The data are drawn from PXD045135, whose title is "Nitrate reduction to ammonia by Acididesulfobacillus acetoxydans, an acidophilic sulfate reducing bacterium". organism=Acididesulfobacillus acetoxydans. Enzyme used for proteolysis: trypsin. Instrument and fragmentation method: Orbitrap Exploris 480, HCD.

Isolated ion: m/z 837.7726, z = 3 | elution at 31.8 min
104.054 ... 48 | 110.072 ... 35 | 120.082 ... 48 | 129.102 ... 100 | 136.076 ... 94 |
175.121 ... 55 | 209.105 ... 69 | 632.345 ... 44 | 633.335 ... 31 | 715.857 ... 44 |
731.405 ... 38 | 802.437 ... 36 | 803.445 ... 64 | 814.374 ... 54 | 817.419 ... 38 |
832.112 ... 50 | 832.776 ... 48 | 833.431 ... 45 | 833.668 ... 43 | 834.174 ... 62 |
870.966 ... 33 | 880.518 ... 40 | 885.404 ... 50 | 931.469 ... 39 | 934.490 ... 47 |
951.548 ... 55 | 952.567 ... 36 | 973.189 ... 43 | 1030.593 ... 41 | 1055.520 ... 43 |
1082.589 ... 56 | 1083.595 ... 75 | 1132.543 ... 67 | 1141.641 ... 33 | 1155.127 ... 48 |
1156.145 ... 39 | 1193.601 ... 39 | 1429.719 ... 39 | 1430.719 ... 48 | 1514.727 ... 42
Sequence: KIIPDLAEAMPTVSNNGTTYTFK
Match probability: 90%
Runners-up: none close
PTMs: none
Elemental formula: C112H179N27O36S
Calculated mass: 2510.2727 Da
Backbone bonds with an ion: 6 of 22
Taxon: Acididesulfobacillus acetoxydans
Fragment matches: y1-H2O 129.102, immonium Y 136.076, b10 isotope 1083.595, y10 1132.543, b10 1082.589, b9 951.548, p-NH3 3+ 832.112, y13 isotope 1430.719, immonium F 120.082, immonium M 104.054, b12-NH3 2+ 632.345, b8 880.518, y8 931.469, y13 1429.719, y7 817.419